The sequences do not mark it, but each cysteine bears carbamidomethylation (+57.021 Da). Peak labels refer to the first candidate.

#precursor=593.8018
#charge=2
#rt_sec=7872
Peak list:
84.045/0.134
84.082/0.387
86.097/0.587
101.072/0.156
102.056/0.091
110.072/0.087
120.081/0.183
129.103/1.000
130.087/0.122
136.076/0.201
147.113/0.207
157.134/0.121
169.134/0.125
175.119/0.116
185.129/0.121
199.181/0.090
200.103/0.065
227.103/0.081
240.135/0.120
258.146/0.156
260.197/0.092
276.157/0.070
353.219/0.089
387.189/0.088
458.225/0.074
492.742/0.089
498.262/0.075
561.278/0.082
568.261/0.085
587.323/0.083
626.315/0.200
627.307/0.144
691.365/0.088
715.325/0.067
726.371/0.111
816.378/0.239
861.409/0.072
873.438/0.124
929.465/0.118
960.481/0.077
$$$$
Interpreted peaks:
- 147.113: y1 +K
- 276.157: y2 +E
- 568.261: y4 +YE
- 715.325: y5 +F
- 816.378: y6 +T
- 929.465: y7 +I
- 258.146: b2 +[Acetyl]-SK
- 129.103: y1-H2O
- 130.087: y1-NH3
- 387.189: y3-H2O
- 240.135: b2-H2O
- 353.219: b3-H2O
- 102.056: a1
- 84.045: imm E-H2O
- 84.082: imm K-NH3
- 86.097: imm L/I
- 120.081: imm F
- 136.076: imm Y
Peptide: [Acetyl]-SKITFYEEK 0.99
PTMs: acetylation on the N-terminus
Formula: C55H83N11O18
Theoretical neutral mass: 1185.5918 Da
Intensity explained: 63%
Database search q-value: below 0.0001
Protein: Crygmx protein (crygmx, Q5XTN0)
Residues: 2-10
Species: Danio rerio
Measured neutral mass: 1185.589 Da
Residues the ladder does not order: S1-K2, Y6-E7

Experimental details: Biological source: Danio rerio. Experimental condition: material: whole brain homogenate. The digest was prepared with trypsin. The peptides were measured on Q Exactive.